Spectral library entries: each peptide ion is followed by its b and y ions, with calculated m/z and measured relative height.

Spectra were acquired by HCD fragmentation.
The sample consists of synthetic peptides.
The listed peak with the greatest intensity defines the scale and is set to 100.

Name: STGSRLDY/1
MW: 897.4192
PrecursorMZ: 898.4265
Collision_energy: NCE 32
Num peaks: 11
182.081 2 y(1)
189.087 3 b(2)
246.108 3 b(3)
297.108 2 y(2)
333.140 5 b(4)
410.192 2 y(3)
489.242 28 b(5)
602.326 6 b(6)
710.347 2 y(6)
717.353 100 b(7)
811.394 2 y(7)

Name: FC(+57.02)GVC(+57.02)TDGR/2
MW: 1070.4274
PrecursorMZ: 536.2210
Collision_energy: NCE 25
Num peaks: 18
175.119 1 y(1)
232.140 11 y(2)
304.626 1 y(5)^2+
308.106 42 b(2)
347.167 3 y(3)
354.161 1 y(6)^2+
365.128 13 b(3)
382.671 1 y(7)^2+
448.215 6 y(4)
462.687 35 y(8)^2+
464.196 8 b(4)
608.246 39 y(5)
624.227 1 b(5)
707.314 8 y(6)
725.275 1 b(6)
764.336 100 y(7)
840.302 2 b(7)
924.366 8 y(8)

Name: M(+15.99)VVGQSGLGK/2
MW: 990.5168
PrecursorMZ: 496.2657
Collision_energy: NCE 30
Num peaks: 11
147.113 18 y(1)
204.134 13 y(2)
247.111 37 b(2)
317.218 4 y(3)
346.180 27 b(3)
374.240 7 y(4)
461.272 12 y(5)
589.330 5 y(6)
646.352 80 y(7)
745.420 100 y(8)
844.489 10 y(9)